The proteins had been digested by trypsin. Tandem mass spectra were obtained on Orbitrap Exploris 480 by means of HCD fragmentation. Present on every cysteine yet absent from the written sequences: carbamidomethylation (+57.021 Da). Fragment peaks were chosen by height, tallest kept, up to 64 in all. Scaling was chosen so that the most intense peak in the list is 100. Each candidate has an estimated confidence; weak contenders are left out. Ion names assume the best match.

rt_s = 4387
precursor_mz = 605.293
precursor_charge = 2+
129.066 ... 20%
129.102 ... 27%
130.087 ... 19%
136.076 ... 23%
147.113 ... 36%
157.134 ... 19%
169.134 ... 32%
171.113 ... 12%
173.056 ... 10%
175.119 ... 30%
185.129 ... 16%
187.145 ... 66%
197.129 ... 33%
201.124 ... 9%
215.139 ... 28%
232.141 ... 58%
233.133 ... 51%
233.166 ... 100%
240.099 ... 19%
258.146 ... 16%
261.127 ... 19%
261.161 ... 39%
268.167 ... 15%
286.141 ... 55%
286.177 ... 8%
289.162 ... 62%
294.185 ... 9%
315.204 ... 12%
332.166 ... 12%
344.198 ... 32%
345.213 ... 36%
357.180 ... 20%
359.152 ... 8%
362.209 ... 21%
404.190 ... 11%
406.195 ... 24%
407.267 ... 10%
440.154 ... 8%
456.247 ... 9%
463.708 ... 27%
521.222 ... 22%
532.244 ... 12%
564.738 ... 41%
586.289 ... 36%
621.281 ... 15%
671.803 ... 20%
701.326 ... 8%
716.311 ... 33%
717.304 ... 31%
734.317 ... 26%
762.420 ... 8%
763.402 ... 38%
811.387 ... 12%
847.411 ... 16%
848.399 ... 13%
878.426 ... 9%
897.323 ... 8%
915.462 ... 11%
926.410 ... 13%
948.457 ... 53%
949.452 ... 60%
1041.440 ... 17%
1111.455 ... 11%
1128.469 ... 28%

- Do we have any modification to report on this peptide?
  Yes. Modification(s): oxidation on M1 and deamidation on N8.

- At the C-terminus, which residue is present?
  Lysine, written K.

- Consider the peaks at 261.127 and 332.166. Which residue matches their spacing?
  Subtraction gives 71.039, which matches the residue mass of alanine (A) (71.037).

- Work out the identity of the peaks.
  129.102 = y1-H2O, 130.087 = y1-NH3, 147.113 = y1, 197.129 = b2-CH4SO, 233.133 = a2, 261.127 = b2, 268.167 = b3-CH4SO, 332.166 = b3, 407.267 = y3, 763.402 = y7, 878.426 = y8, 949.452 = y9

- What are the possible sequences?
  1. M(ox)LADPSGN(deam)FIK | 0.90